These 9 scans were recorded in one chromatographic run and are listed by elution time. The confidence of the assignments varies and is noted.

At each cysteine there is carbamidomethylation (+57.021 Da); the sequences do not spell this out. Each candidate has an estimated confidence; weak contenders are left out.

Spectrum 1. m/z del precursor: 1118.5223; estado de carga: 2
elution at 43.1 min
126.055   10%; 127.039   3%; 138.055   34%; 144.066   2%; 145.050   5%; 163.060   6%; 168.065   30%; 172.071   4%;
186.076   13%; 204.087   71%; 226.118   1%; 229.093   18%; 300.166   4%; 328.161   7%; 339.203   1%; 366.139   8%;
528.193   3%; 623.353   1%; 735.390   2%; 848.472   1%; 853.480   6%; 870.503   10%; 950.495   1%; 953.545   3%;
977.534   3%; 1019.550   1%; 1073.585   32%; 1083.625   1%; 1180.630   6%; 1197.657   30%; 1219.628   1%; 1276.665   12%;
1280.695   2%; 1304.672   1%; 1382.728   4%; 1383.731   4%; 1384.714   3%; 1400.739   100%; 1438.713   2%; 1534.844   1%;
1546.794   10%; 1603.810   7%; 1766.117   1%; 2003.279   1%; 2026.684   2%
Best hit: NGGVPQLGN(HexNAc2Hex3Fuc1)LTK
Reliability: 90%
Mods: an N-glycan of composition HexNAc2Hex3Fuc1 on N9; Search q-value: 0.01; Observed mass: 2235.030 Da; Residues the ladder does not order: N1-G2, P5-L10, T11-K12
Fragment matches: 1400.739 = Y1, 204.087 = ox HexNAc, 138.055 = ox HexNAc fragment, 168.065 = ox HexNAc-2H2O, 1197.657 = Y0, 229.093 = b(3), 186.076 = ox HexNAc-H2O, 870.503 = y(8), 1546.794 = Y1+Fuc, 366.139 = ox HexHexNAc, 1603.810 = Y2, 328.161 = b(4), 853.480 = y(8)-NH3, 172.071 = b(2), 300.166 = a(4), 528.193 = ox Hex2HexNAc, 144.066 = ox HexNAc fragment, 623.353 = internal PQLGNL, 950.495 = b(10), 339.203 = internal PQL, 226.118 = internal PQ

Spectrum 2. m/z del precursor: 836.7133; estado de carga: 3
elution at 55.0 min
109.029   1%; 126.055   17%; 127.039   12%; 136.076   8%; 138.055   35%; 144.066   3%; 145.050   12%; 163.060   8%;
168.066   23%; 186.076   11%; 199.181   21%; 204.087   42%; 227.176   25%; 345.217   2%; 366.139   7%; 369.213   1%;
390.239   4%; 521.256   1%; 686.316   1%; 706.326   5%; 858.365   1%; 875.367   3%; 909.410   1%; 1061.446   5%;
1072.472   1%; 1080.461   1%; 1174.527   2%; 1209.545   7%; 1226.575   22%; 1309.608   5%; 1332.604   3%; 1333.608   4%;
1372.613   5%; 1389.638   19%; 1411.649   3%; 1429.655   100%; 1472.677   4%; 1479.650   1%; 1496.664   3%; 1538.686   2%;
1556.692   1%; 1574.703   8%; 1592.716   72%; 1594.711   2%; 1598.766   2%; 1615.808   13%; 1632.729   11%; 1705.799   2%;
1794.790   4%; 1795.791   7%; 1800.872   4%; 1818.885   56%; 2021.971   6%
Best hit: IIYPGTLWCGHGN(HexNAc2Hex3)K
Reliability: 90%
Mods: an N-glycan of composition HexNAc2Hex3 on N13; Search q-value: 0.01; Protein match: Phospholipase A2 (P00630); Observed mass: 2507.118 Da; Residues the ladder does not order: P4-L7, W8-K14
Fragment matches: 1818.885 = Y1, 204.087 = ox HexNAc, 138.055 = ox HexNAc fragment, 227.176 = b(2), 168.066 = ox HexNAc-2H2O, 1226.575 = y(11), 199.181 = a(2), 1389.638 = y(12), 1615.808 = Y0, 186.076 = ox HexNAc-H2O, 136.076 = immonium Y, 1209.545 = y(11)-NH3, 366.139 = ox HexHexNAc, 2021.971 = Y2, 1372.613 = y(12)-NH3, 390.239 = b(3), 144.066 = ox HexNAc fragment, 686.316 = y(12)-H2O^2+, 369.213 = internal PGTL, 858.365 = y(7)

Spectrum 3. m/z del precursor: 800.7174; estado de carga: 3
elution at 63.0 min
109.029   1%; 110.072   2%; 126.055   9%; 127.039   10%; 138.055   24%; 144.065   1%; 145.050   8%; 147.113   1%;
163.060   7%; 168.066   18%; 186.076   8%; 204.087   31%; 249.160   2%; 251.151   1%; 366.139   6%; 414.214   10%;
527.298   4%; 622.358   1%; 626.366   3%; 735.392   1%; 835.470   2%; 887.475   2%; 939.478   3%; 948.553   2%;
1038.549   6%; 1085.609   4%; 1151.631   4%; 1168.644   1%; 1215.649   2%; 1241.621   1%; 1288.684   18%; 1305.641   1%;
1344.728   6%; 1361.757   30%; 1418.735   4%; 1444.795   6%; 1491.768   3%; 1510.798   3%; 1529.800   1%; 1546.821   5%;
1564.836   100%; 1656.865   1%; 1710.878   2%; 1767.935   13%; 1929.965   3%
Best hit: YLHIVN(HexNAc2Hex3Fuc1)FTNIK
Reliability: 90%
Mods: an N-glycan of composition HexNAc2Hex3Fuc1 on N6; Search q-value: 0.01; Protein match: Venom carboxylesterase-6 (B2D0J5); Observed mass: 2399.130 Da; Residues the ladder does not order: Y1-L2, T8-I10
Fragment matches: 1564.836 = Y1, 204.087 = ox HexNAc, 1361.757 = Y0, 138.055 = ox HexNAc fragment, 168.066 = ox HexNAc-2H2O, 1767.935 = Y2, 414.214 = b(3), 186.076 = ox HexNAc-H2O, 366.139 = ox HexHexNAc, 527.298 = b(4), 1085.609 = y(9), 1929.965 = Y3, 626.366 = b(5), 1215.649 = b(10), 835.470 = y(7), 110.072 = immonium H, 1710.878 = Y1+Fuc, 887.475 = b(7), 948.553 = y(8), 249.160 = a(2), 144.065 = ox HexNAc fragment, 147.113 = y(1), 251.151 = internal LH, 622.358 = y(5)

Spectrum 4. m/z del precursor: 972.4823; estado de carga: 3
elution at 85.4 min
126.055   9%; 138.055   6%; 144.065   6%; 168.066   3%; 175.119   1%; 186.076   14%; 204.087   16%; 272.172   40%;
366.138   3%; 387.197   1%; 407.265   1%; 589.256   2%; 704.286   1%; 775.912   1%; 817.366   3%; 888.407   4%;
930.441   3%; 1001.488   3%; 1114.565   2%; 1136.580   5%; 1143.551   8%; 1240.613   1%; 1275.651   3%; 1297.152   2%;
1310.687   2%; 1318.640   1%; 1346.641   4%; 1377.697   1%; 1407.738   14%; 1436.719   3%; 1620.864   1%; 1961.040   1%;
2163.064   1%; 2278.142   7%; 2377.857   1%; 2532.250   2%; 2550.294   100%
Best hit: FGQTQRPDNVPPVIIALDSDDPR with O-linked sugar of composition HexNAc1Hex1 (+365.132 Da); the site is not settled
Reliability: 90%
Observed mass: 2914.425 Da
Fragment matches: 2550.294 = Y0, 272.172 = y(2), 204.087 = ox HexNAc, 186.076 = ox HexNAc-H2O, 1407.738 = y(13), 1143.551 = b(10), 144.065 = ox HexNAc fragment, 138.055 = ox HexNAc fragment, 888.407 = y(8), 1275.651 = Y0^2+, 1001.488 = y(9), 366.138 = ox HexHexNAc, 168.066 = ox HexNAc-2H2O, 1436.719 = b(13), 930.441 = b(8), 817.366 = y(7), 1114.565 = y(10), 589.256 = y(5), 1310.687 = y(12), 1240.613 = b(11), 387.197 = y(3), 704.286 = y(6), 407.265 = internal PPVI, 175.119 = y(1), 1620.864 = y(15)

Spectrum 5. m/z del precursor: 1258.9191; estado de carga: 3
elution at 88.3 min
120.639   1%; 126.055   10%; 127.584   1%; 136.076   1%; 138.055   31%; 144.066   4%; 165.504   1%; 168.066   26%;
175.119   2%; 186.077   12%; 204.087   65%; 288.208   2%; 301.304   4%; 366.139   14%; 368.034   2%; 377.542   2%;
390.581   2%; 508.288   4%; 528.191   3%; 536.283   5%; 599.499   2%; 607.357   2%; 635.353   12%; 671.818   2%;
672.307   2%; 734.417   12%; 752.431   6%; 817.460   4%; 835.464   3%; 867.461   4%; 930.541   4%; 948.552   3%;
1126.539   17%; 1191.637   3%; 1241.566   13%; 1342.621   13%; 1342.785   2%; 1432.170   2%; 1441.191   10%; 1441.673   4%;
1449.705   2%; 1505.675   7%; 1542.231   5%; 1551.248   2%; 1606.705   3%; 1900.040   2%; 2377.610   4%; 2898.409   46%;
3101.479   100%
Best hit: IIDGHVVTINETTYTDGSDDYSTLIR carrying about 876 Da of N-glycan of unsettled composition
Reliability: 90%
Observed mass: 3773.735 Da
Fragment matches: 3101.479 = Y1, 204.087 = ox HexNAc, 2898.409 = Y0, 138.055 = ox HexNAc fragment, 168.066 = ox HexNAc-2H2O, 1126.539 = y(10), 366.139 = ox HexHexNAc, 1342.621 = y(12), 1241.566 = y(11), 734.417 = b(7), 186.077 = ox HexNAc-H2O, 635.353 = b(6), 1505.675 = y(13), 752.431 = y(6), 536.283 = b(5), 867.461 = y(7), 144.066 = ox HexNAc fragment, 817.460 = b(8)-H2O, 930.541 = b(9)-H2O, 508.288 = a(5), 528.191 = ox Hex2HexNAc, 948.552 = b(9), 835.464 = b(8), 1191.637 = b(11), 607.357 = a(6), 175.119 = y(1), 671.818 = y(12)^2+, 1449.705 = Y0^2+, 1551.248 = Y1^2+, 136.076 = immonium Y

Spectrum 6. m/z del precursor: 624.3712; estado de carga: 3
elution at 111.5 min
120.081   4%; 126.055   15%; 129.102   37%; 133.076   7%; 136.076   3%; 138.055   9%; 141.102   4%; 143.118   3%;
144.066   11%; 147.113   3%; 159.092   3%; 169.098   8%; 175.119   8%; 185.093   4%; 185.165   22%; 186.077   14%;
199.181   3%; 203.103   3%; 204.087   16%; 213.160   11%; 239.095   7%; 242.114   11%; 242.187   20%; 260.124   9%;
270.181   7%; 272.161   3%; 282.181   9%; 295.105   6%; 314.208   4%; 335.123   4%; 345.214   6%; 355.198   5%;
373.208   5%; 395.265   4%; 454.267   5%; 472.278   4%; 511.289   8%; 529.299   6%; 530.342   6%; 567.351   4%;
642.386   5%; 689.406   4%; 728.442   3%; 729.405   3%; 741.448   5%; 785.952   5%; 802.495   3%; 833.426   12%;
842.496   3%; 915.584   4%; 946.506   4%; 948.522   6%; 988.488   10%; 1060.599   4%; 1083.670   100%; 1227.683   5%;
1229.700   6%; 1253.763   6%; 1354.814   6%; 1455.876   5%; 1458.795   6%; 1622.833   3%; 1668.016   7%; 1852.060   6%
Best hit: VLTTGLPALISWIKR with O-linked sugar of composition HexNAc1 (+203.079 Da); the site is not settled
Reliability: 90%
Observed mass: 1870.092 Da
Fragment matches: 1083.670 = y(9), 185.165 = a(2), 242.187 = internal IK, 204.087 = ox HexNAc, 186.077 = ox HexNAc-H2O, 242.114 = internal TTG-H2O, 144.066 = ox HexNAc fragment, 213.160 = b(2), 282.181 = internal LPA, 138.055 = ox HexNAc fragment, 260.124 = internal TTG, 169.098 = internal PA, 175.119 = y(1), 1668.016 = Y0, 345.214 = y(5)^2+, 1354.814 = y(12), 1253.763 = y(11), 1455.876 = y(13), 454.267 = b(5)-H2O, 373.208 = internal LTTG, 314.208 = b(3), 395.265 = internal LPAL, 472.278 = b(5), 689.406 = y(5), 185.093 = internal TT-H2O, 141.102 = internal PA-CO, 567.351 = b(6)-H2O, 915.584 = y(7), 203.103 = internal TT, 728.442 = y(13)^2+, 802.495 = y(6), 272.161 = internal TGL, 159.092 = immonium W

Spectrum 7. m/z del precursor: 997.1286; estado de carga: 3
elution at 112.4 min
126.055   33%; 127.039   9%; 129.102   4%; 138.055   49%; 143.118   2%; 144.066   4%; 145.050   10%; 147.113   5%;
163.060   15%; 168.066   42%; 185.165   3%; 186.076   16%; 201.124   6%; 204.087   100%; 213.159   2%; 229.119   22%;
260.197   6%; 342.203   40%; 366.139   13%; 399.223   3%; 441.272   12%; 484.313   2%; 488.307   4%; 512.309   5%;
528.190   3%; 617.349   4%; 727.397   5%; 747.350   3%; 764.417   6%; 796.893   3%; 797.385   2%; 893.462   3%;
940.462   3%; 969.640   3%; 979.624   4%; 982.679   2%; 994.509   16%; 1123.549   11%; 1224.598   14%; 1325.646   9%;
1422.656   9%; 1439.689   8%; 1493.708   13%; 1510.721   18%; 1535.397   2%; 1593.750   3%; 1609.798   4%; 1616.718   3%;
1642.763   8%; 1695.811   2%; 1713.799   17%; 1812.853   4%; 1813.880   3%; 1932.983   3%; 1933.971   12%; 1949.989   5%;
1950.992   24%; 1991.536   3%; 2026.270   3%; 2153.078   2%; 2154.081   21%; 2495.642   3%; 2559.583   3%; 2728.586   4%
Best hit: DLLVANTTETEFEEVLK plus an N-glycan near 1038 Da; its composition is open
Reliability: 90%
Observed mass: 2988.364 Da
Fragment matches: 204.087 = ox HexNAc, 138.055 = ox HexNAc fragment, 168.066 = ox HexNAc-2H2O, 342.203 = b(3), 1950.992 = Y0, 229.119 = b(2), 2154.081 = Y1, 1510.721 = y(13), 994.509 = y(8), 186.076 = ox HexNAc-H2O, 1224.598 = y(10), 1493.708 = y(13)-NH3, 366.139 = ox HexHexNAc, 441.272 = b(4), 1123.549 = y(9), 1422.656 = y(12)-NH3, 1325.646 = y(11), 1439.689 = y(12), 764.417 = y(6), 201.124 = a(2), 260.197 = y(2), 147.113 = y(1), 727.397 = b(7), 512.309 = b(5), 617.349 = y(5), 144.066 = ox HexNAc fragment, 1609.798 = y(14), 129.102 = y(1)-H2O, 488.307 = y(4), 893.462 = y(7), 528.190 = ox Hex2HexNAc, 940.462 = b(9)-NH3, 796.893 = y(14)-NH3^2+, 747.350 = y(13)-NH3^2+, 185.165 = internal LV-CO, 213.159 = internal LV, 484.313 = a(5)

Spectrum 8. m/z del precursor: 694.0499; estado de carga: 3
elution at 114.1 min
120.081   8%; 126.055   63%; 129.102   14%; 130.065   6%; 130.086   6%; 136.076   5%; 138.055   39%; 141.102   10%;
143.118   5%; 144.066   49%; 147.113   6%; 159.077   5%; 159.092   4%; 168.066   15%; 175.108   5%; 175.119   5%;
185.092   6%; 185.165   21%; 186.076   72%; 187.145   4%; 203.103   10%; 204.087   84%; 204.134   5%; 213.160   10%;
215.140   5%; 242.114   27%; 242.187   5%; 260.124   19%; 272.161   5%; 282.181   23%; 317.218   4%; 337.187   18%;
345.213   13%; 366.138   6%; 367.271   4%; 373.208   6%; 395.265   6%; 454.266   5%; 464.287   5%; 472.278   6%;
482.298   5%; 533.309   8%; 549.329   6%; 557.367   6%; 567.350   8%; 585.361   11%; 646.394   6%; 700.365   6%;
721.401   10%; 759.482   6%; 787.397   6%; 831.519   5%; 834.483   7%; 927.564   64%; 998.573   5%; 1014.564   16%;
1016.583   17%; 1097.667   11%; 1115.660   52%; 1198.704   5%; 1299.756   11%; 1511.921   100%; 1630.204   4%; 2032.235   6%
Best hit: VLTTGLPALISWIK and O-linked sugar of composition HexNAc2Hex1 (+568.212 Da), position not fixed by the fragments
Reliability: 90%
Observed mass: 2079.128 Da
Fragment matches: 1511.921 = Y0, 204.087 = ox HexNAc, 186.076 = ox HexNAc-H2O, 927.564 = y(8), 144.066 = ox HexNAc fragment, 138.055 = ox HexNAc fragment, 242.114 = internal TTG-H2O, 282.181 = internal LPA, 185.165 = a(2), 260.124 = internal TTG, 168.066 = ox HexNAc-2H2O, 129.102 = y(1)-H2O, 585.361 = b(6), 1299.756 = y(12), 1097.667 = y(10), 203.103 = internal TT, 213.160 = b(2), 567.350 = b(6)-H2O, 533.309 = y(4), 130.086 = y(1)-NH3, 557.367 = a(6), 147.113 = y(1), 185.092 = internal TT-H2O, 373.208 = internal LTTG, 759.482 = y(6), 646.394 = y(5), 395.265 = internal LPAL, 472.278 = b(5), 366.138 = ox HexHexNAc, 482.298 = internal PALIS, 159.077 = internal TG, 272.161 = internal TGL, 242.187 = y(2)-H2O, 464.287 = y(8)^2+, 215.140 = internal LT, 175.108 = internal TT-CO, 454.266 = b(5)-H2O, 159.092 = immonium W, 187.145 = internal LT-CO

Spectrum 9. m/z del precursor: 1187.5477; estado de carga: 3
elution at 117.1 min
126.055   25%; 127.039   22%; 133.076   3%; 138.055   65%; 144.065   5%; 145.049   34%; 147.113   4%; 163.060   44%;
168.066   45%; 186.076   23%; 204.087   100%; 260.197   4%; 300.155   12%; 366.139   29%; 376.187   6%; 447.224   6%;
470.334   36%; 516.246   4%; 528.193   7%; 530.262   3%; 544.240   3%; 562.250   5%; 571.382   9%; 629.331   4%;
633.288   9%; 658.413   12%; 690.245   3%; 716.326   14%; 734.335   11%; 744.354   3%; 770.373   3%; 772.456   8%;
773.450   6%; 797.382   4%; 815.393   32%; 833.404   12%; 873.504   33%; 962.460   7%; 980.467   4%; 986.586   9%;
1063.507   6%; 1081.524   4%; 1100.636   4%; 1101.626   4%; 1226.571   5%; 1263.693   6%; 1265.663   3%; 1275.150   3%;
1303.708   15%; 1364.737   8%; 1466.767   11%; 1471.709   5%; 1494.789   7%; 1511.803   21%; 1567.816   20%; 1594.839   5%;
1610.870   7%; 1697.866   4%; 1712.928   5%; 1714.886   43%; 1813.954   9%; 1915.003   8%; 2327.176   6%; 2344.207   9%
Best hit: no peptide assigned
Observed mass: 3559.621 Da

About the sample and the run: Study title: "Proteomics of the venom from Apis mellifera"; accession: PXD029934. Organism of origin: Apis mellifera. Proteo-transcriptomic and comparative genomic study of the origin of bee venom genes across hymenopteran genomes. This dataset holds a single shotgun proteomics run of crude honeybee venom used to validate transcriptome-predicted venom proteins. Crude venom squeezed from glands and reservoirs into water; reduced, alkylated, trypsin-digested, desalted on C18; nano-LC on Acclaim PepMap C18 (123 min gradient) with Q Exactive HF-X, label-free data-dependent acquisition. The sample: material: crude venom. Digestion was done with trypsin. The mass spectrometer used for acquisition was Q Exactive HF-X.